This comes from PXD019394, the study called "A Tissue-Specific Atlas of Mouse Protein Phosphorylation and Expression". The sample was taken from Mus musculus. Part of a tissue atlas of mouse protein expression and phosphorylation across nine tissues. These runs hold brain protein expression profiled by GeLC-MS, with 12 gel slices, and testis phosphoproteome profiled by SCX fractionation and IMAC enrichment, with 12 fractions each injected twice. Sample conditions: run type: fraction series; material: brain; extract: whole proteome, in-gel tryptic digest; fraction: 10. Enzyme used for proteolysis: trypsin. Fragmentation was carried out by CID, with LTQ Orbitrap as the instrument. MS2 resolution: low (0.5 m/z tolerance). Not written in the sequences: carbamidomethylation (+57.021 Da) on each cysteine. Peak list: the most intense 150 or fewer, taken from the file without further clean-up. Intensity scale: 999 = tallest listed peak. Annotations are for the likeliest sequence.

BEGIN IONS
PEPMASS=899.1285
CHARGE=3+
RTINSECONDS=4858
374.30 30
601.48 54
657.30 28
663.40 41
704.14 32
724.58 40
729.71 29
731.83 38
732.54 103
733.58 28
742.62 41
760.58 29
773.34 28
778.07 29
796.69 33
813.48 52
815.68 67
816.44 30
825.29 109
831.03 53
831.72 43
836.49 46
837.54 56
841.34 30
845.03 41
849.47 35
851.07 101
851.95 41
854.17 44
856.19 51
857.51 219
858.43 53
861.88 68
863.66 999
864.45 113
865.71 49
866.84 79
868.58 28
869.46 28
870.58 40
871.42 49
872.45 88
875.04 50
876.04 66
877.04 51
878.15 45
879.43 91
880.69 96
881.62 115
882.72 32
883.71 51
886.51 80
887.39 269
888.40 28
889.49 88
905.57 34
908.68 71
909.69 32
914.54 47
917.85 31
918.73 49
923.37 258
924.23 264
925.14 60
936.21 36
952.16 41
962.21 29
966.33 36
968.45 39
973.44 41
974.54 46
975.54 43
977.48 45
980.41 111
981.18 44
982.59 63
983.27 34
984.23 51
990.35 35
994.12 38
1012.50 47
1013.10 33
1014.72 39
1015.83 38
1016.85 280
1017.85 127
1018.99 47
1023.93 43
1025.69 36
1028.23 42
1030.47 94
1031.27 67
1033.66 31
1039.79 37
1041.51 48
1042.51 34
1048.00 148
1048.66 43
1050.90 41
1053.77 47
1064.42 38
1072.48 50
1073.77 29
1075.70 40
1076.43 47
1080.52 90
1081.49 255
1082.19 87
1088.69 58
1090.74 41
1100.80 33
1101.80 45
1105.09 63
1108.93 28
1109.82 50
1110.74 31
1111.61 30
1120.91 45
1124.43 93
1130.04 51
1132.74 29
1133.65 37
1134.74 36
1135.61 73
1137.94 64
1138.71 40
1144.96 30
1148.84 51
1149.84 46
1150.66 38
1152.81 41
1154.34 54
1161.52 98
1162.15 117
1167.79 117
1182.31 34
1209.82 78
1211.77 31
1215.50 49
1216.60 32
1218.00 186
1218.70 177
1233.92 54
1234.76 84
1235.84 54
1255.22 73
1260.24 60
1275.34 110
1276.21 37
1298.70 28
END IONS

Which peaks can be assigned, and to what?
[(374.30, "y3 +LNK"), (732.54, "y6 +MNI"), (974.54, "y8 +EL"), (857.51, "b8"), (1234.76, "b11 +DDM[Oxidation]"), (1048.00, "b19++"), (1161.52, "b21++ +NI"), (1218.00, "b22++ +L"), (1275.34, "b23++ or y23-H2O++"), (733.58, "y6 M+1"), (858.43, "b8 M+1"), (1235.84, "b11 M+1")]

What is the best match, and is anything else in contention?
1. KLFVQLAGDDM[Oxidation]EVSATELMNILNK | 95%
2. KLFVQLAGDDMEVSATELM[Oxidation]NILNK | 5%
Too few site-determining ions to place the modification firmly.

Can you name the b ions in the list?
b8, b11, b19, b21 and b22.

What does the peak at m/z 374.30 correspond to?
The peak at m/z 374.30 is y3: the last 3 residues (LNK), charge 1+.